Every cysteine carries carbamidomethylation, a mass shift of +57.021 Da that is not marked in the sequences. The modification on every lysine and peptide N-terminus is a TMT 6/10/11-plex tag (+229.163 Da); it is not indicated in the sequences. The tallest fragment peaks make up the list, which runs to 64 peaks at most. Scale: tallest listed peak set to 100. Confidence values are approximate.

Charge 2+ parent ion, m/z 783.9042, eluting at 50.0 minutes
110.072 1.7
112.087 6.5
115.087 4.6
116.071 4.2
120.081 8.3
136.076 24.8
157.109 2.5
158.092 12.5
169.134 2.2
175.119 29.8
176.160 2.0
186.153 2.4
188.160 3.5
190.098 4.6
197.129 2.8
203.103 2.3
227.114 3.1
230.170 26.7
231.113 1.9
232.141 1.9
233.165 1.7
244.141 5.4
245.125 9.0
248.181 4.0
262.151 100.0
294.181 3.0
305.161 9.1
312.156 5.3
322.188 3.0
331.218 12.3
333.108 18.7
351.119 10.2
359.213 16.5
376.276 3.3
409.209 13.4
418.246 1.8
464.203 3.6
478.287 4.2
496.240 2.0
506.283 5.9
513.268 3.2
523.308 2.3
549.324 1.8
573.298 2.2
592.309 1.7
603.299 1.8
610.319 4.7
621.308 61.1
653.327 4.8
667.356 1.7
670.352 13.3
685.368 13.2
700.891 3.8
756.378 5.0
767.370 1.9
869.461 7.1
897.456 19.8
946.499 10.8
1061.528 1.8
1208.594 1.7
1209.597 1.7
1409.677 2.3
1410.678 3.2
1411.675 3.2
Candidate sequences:
1) EFDYLPPVDSR (99%)
Modified residues: only the fixed ones | Elemental formula: C69[13C]4H108N15[15N]O22 | Theoretical neutral mass: 1565.7929 Da | Mass error: +0.6 ppm | Share of listed intensity explained: 76% | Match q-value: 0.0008 | Source protein: Ubiquitin carboxyl-terminal hydrolase 24 (Usp24, B1AY13) | Protein positions: 1670-1680
What each peak is:
175.119	y1 +R
262.151	y2 +S
573.298	y5 +PVD
670.352	y6 +P
946.499	y8 +YL
1061.528	y9 +D
1208.594	y10 +F
359.213	b1 +E
506.283	b2 +F
621.308	b3 +D
897.456	b5 +YL
157.109	y1-H2O
158.092	y1-NH3
244.141	y2-H2O
245.125	y2-NH3
653.327	y6-NH3
603.299	b3-H2O
331.218	a1
478.287	a2
869.461	a5
169.134	int. PV-CO
197.129	int. PV
294.181	int. PPV
312.156	int. PVD
409.209	int. PPVD
496.240	int. PPVDS
112.087	immonium R-NH3
120.081	immonium F
136.076	immonium Y
230.170	intact tag
1209.597	y10 iso1

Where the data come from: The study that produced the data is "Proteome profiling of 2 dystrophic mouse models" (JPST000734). The biological source of the sample is Mus musculus. Sample details: strain: C57BL/6 background; material: tibialis anterior muscle; health: mixed: healthy and Duchenne muscular dystrophy models; multiplexed genotypes: wild type, mdx, mdx52 (3 mice each); fraction: IEF fraction 13. Proteins were proteolysed with trypsin. MS2 spectra: HCD, acquired on Q Exactive.